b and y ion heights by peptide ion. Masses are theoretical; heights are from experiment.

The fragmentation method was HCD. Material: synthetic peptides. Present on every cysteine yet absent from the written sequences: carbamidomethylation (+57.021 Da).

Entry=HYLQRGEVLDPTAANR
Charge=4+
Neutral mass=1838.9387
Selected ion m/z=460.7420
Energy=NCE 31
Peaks
> 175.119;120 "y1"
> 271.640;10 "b4(2+)"
> 289.162;70 "y2"
> 301.130;220 "b2"
> 315.172;130 "y6(2+)"
> 360.199;300 "y3"
> 378.201;30 "b6(2+)"
> 414.214;50 "b3"
> 429.227;10 "y8(2+)"
> 431.236;619 "y4"
> 442.722;270 "b7(2+)"
> 478.762;60 "y9(2+)"
> 492.257;480 "b8(2+)"
> 532.284;190 "y5"
> 542.272;240 "b4"
> 548.799;170 "b9(2+)"
> 606.312;999 "b10(2+)"
> 629.337;100 "y6"
> 654.838;20 "b11(2+)"
> 698.373;30 "b5"
> 884.437;40 "b7"
> 983.506;40 "b8"

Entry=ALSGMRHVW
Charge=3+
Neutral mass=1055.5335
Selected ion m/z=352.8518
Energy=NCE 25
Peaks
> 185.128;120 "b2"
> 205.097;330 "y1"
> 304.166;130 "y2"
> 364.687;20 "y5(2+)"
> 393.197;70 "y6(2+)"
> 436.713;999 "y7(2+)"
> 441.224;10 "y3"
> 493.255;260 "y8(2+)"
> 597.326;40 "y4"
> 728.366;40 "y5"
> 753.382;30 "b7"
> 785.388;100 "y6"
> 872.420;120 "y7"

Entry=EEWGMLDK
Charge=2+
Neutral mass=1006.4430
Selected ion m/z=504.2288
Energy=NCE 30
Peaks
> 147.113;150 "y1"
> 259.092;140 "b2"
> 262.140;350 "y2"
> 375.186;40 "y6(2+)"
> 375.224;350 "y3"
> 506.264;180 "y4"
> 563.286;999 "y5"
> 749.365;639 "y6"
> 878.408;40 "y7"

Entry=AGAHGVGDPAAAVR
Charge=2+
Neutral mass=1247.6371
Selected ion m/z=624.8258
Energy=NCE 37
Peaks
> 129.066;20 "b2"
> 175.119;110 "y1"
> 274.187;10 "y2"
> 337.162;100 "b4"
> 345.224;10 "y3"
> 394.183;140 "b5"
> 416.262;20 "y4"
> 493.252;50 "b6"
> 525.278;120 "y11(2+)"
> 584.352;999 "y6"
> 665.300;70 "b8"
> 699.378;20 "y7"
> 756.400;140 "y8"
> 855.468;80 "y9"
> 912.490;310 "y10"
> 1049.549;10 "y11"

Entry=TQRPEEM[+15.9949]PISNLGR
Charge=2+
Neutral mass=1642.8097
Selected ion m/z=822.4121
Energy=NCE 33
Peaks
> 175.119;666 "y1"
> 386.215;999 "b3"
> 612.310;333 "b5"
> 741.353;666 "b6"
> 756.436;333 "y7"

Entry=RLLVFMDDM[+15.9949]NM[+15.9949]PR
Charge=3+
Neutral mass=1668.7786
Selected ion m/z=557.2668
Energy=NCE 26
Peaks
> 175.119;40 "y1"
> 270.192;20 "b2"
> 272.172;400 "y2"
> 340.646;60 "y5(2+)"
> 383.277;140 "b3"
> 398.160;70 "y6(2+)"
> 419.207;110 "y3"
> 455.673;60 "y7(2+)"
> 482.345;679 "b4"
> 495.758;20 "b8(2+)"
> 521.194;50 "y8(2+)"
> 533.250;270 "y4"
> 569.275;30 "b9(2+)"
> 626.297;30 "b10(2+)"
> 629.413;999 "b5"
> 680.285;100 "y5"
> 699.814;70 "b11(2+)"
> 760.454;220 "b6"
> 795.312;160 "y6"
> 875.481;150 "b7"
> 910.339;360 "y7"
> 990.508;110 "b8"
> 1041.380;70 "y8"
> 1137.543;30 "b9"

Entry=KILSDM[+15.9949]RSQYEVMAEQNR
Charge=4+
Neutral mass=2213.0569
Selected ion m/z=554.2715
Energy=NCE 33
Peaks
> 175.119;440 "y1"
> 242.186;90 "b2"
> 289.162;120 "y2"
> 309.154;50 "y5(2+)"
> 355.270;40 "b3"
> 374.674;60 "y6(2+)"
> 417.220;390 "y3"
> 424.208;20 "y7(2+)"
> 430.737;20 "b7(2+)"
> 474.253;50 "b8(2+)"
> 538.282;340 "b9(2+)"
> 546.263;589 "y4"
> 557.329;50 "b5"
> 617.300;999 "y5"
> 619.814;270 "b10(2+)"
> 684.335;709 "b11(2+)"
> 733.869;360 "b12(2+)"
> 748.341;390 "y6"
> 799.389;40 "b13(2+)"
> 834.908;20 "b14(2+)"
> 847.409;70 "y7"

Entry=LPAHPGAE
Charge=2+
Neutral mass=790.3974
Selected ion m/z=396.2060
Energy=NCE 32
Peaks
> 148.060;300 "y1"
> 211.144;30 "b2"
> 219.098;130 "y2"
> 276.119;60 "y3"
> 287.161;20 "b6(2+)"
> 339.664;380 "y7(2+)"
> 373.172;999 "y4"
> 419.240;50 "b4"
> 510.231;110 "y5"
> 581.268;140 "y6"
> 644.352;10 "b7"
> 678.321;519 "y7"

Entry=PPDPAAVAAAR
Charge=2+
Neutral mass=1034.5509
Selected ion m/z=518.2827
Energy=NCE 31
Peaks
> 175.119;70 "y1"
> 195.113;40 "b2"
> 310.140;380 "b3"
> 317.193;20 "y3"
> 363.716;500 "y8(2+)"
> 388.230;110 "y4"
> 421.230;50 "y9(2+)"
> 469.756;370 "y10(2+)"
> 478.230;20 "b5"
> 487.299;110 "y5"
> 549.267;20 "b6"
> 558.336;150 "y6"
> 629.373;90 "y7"
> 648.335;20 "b7"
> 719.372;20 "b8"
> 726.426;999 "y8"
> 790.409;20 "b9"
> 841.453;250 "y9"
> 861.446;20 "b10"
> 938.505;400 "y10"

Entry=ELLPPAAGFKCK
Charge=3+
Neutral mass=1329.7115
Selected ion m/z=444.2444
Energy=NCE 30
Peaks
> 147.113;50 "y1"
> 243.134;110 "b2"
> 307.143;70 "y2"
> 355.686;20 "y6(2+)"
> 391.205;30 "y7(2+)"
> 435.238;20 "y3"
> 439.731;480 "y8(2+)"
> 488.258;999 "y9(2+)"
> 544.800;20 "y10(2+)"
> 639.328;50 "y5"
> 710.365;90 "y6"
> 781.403;90 "y7"
> 878.455;260 "y8"

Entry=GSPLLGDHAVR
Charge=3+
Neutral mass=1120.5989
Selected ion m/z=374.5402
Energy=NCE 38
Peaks
> 145.061;190 "b2"
> 175.119;509 "y1"
> 241.645;370 "y4(2+)"
> 274.187;180 "y2"
> 299.159;120 "y5(2+)"
> 327.670;410 "y6(2+)"
> 345.224;490 "y3"
> 384.212;290 "y7(2+)"
> 389.198;10 "b8(2+)"
> 440.754;20 "y8(2+)"
> 482.283;999 "y4"
> 597.310;100 "y5"
> 654.332;829 "y6"
> 767.416;380 "y7"
> 880.500;90 "y8"

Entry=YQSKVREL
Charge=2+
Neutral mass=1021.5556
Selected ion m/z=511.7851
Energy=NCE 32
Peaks
> 292.129;170 "b2"
> 366.224;40 "y6(2+)"
> 379.161;30 "b3"
> 381.716;10 "b6(2+)"
> 417.246;70 "y3"
> 430.253;80 "y7(2+)"
> 446.238;30 "b7(2+)"
> 516.314;140 "y4"
> 644.409;120 "y5"
> 731.441;999 "y6"
> 859.500;80 "y7"

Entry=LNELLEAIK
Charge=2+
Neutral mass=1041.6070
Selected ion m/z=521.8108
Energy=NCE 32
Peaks
> 147.113;230 "y1"
> 228.134;589 "b2"
> 260.197;170 "y2"
> 331.234;310 "y3"
> 357.177;350 "b3"
> 460.277;390 "y4"
> 465.269;10 "y8(2+)"
> 470.261;90 "b4"
> 573.361;959 "y5"
> 583.345;20 "b5"
> 686.445;559 "y6"
> 783.425;30 "b7"
> 815.487;999 "y7"
> 929.530;699 "y8"